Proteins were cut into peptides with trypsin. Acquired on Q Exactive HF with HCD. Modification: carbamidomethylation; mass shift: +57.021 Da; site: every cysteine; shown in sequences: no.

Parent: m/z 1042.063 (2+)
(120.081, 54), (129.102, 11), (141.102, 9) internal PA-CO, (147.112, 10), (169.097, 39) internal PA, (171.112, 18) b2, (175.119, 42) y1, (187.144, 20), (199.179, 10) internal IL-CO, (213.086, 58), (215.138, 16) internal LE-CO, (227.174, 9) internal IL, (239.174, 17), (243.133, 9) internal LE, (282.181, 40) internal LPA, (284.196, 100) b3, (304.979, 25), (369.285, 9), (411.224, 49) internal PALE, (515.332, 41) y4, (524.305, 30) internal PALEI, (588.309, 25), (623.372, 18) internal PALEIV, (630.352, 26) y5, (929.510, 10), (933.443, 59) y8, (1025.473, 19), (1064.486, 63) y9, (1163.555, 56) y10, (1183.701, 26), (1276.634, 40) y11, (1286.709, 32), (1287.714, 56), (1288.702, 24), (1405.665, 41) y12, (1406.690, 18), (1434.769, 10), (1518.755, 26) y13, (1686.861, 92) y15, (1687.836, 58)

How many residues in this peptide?
It has 19 residues.

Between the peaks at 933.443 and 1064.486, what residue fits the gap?
Gap 131.043: methionine (M), residue mass 131.040.

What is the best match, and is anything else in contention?
- LGILPALEIVMGMDDLQVR [99%]